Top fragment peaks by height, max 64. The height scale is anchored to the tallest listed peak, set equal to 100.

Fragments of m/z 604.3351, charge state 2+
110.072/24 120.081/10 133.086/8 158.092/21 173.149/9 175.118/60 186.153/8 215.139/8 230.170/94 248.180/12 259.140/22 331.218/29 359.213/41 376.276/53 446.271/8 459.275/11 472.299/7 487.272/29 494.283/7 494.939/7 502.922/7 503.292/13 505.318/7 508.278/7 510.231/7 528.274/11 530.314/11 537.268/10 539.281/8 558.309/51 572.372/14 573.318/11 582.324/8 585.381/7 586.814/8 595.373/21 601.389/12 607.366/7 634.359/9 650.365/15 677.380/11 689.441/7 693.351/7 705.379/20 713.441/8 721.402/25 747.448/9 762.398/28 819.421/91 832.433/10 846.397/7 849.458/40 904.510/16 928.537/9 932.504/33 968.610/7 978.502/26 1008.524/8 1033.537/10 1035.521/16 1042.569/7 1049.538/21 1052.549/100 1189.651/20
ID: (tmt)-EQAFGGLTR
Certainty: near certain, 99%
Modified residues: a TMT 6/10/11-plex tag on the N-terminus
Theoretical neutral mass: 1206.6560 Da
Share of listed intensity explained: 56%
Bonds covered: 8 of 8
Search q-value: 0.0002
Neutral mass: 1206.656 Da
Stretches of unproven order: none
Assigned peaks: 230.170 cleaved tag, 819.421 b6, 175.118 y1, 558.309 b3, 359.213 b1, 849.458 y8, 932.504 b7, 487.272 b2, 331.218 a1, 762.398 b5, 721.402 y7, 259.140 y2-NH3, 158.092 y1-NH3, 705.379 b4, 904.510 a7, 650.365 y6, 503.292 y5, 677.380 a4, 530.314 a3, 459.275 a2, 832.433 y8-NH3, 120.081 imm(F), 446.271 y4, 215.139 int(LT)

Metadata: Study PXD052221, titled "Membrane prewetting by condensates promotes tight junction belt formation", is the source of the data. Source organism: Canis lupus familiaris. APEX2 biotin-phenol labelling, SP3 digestion with trypsin, TMT10plex labelling, high-pH fractionation into 6 fractions, nanoLC on Orbitrap Fusion Lumos, data-dependent acquisition. Conditions of this sample: strain: MDCK-II. Proteins were digested with trypsin. For these measurements the instrument was Orbitrap Fusion Lumos.